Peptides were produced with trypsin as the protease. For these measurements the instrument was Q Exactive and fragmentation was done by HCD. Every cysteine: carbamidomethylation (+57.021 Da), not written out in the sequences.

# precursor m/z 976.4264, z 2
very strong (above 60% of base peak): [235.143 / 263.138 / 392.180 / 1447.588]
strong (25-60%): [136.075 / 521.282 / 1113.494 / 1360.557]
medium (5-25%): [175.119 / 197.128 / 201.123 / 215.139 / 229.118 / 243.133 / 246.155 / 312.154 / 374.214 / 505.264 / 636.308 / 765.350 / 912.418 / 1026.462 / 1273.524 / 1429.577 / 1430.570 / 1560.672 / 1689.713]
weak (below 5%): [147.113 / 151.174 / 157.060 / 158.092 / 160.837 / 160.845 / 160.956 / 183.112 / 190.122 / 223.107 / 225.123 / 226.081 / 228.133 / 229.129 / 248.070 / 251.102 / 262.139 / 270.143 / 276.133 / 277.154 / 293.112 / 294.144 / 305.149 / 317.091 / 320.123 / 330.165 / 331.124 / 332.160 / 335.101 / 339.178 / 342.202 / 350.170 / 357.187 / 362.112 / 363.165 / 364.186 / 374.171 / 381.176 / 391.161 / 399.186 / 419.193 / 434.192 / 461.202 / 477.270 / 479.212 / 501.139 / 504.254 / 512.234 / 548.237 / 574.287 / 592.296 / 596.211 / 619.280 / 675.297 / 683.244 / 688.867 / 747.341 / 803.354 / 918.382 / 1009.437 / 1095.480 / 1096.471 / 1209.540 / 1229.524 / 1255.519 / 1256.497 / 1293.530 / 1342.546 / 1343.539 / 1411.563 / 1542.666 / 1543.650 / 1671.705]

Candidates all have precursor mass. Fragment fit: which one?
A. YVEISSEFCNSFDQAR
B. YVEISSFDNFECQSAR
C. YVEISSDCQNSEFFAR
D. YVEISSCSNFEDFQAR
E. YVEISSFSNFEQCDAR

Candidate D, YVEISSCSNFEDFQAR.

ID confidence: 99%
Identified fragments:
| m/z | ion |
|---|---|
| 175.119 | y_1 |
| 246.155 | y_2 |
| 374.214 | y_3 |
| 521.282 | y_4 |
| 636.308 | y_5 |
| 765.350 | y_6 |
| 912.418 | y_7 |
| 1026.462 | y_8 |
| 1113.494 | y_9 |
| 1273.524 | y_10 |
| 1360.557 | y_11 |
| 1447.588 | y_12 |
| 1560.672 | y_13 |
| 1689.713 | y_14 |
| 263.138 | b_2 |
| 392.180 | b_3 |
| 505.264 | b_4 |
| 592.296 | b_5 |
| 158.092 | y_1-NH3 |
| 229.129 | y_2-NH3 |
| 357.187 | y_3-NH3 |
| 504.254 | y_4-NH3 |
| 619.280 | y_5-NH3 |
| 747.341 | y_6-H2O |
| 1009.437 | y_8-NH3 |
| 1095.480 | y_9-H2O |
| 1096.471 | y_9-NH3 |
| 1255.519 | y_10-H2O |
| 1256.497 | y_10-NH3 |
| 1342.546 | y_11-H2O |
| 1343.539 | y_11-NH3 |
| 1429.577 | y_12-H2O |
| 1430.570 | y_12-NH3 |
| 1542.666 | y_13-H2O |
| 1543.650 | y_13-NH3 |
| 1671.705 | y_14-H2O |
| 374.171 | b_3-H2O |
| 574.287 | b_5-H2O |
| 235.143 | a_2 |
| 364.186 | a_3 |
| 477.270 | a_4 |
| 183.112 | internal IS-H2O |
| 201.123 | internal IS |
| 215.139 | internal EI-CO |
| 225.123 | internal EI-H2O |
| 229.118 | internal VE |
| 243.133 | internal EI |
| 248.070 | internal SC |
| 276.133 | internal FQ |
| 312.154 | internal EIS-H2O |
| 317.091 | internal SSC-H2O |
| 330.165 | internal EIS |
| 335.101 | internal SSC |
| 342.202 | internal VEI |
| 362.112 | internal CSN |
| 391.161 | internal NFE |
| 136.075 | imm(Y) |